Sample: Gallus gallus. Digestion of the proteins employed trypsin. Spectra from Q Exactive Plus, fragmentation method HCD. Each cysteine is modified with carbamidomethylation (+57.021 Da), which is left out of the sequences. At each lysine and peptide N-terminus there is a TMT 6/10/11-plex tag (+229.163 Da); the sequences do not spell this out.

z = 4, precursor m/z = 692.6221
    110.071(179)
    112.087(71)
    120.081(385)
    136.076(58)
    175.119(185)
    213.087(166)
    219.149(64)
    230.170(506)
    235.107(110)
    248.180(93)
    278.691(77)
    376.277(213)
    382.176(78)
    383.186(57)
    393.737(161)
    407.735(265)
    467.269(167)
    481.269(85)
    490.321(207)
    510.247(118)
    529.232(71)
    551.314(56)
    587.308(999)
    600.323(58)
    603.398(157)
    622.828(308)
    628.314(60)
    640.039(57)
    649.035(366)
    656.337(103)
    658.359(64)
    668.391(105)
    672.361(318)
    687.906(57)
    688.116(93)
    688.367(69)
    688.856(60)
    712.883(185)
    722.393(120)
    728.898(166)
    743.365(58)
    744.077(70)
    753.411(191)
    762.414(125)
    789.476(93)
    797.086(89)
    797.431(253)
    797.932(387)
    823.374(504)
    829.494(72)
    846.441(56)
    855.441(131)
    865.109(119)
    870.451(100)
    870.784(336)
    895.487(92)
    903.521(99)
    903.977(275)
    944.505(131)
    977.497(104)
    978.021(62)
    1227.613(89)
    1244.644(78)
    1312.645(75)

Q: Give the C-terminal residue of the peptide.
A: Arginine (R).

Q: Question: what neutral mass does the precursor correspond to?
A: 2766.459 Da [(m/z − 1.00728) × 4].

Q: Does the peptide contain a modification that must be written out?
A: No, there is none to report.

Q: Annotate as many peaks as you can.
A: y1 +R 175.119 | y4 +MFG 510.247 | y7 +PSE 823.374 | y9 2+ +MK 656.337 | y10 2+ +I 712.883 | y11 2+ +V 762.414 | y12 2+ +A 797.932 | y13 2+ +D 855.441 | y14 2+ +P 903.977 | y15 2+ +F 977.497 | b3 2+ +AVR 278.691 | b5 2+ +EE 407.735 | b6 2+ +F 481.269 | b8 2+ +PD 587.308 | b9 +A 1244.644 | b9 2+ 622.828 | b10 2+ +V 672.361 | b11 2+ +I 728.898 | b13 3+ +MK 649.035 | b16 3+ +PSE 753.411 | b17 3+ +M 797.086 | b19 3+ +FG 865.109 | y13-H2O 2+ 846.441 | b4-NH3 668.391 | b5-NH3 797.431 | b6-NH3 944.505 | b9-NH3 1227.613 | precursor-H2O 4+ 688.116 | precursor-NH3 4+ 688.367 | int(PD) 213.087 | immonium R-NH3 112.087 | immonium F 120.081 | tag ion 230.170

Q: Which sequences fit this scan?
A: AVREEFPDAVIMKPSEMFGR
ID confidence: near certain, 99%
Next best: none found

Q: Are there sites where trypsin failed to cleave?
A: The peptide has 1, after R3.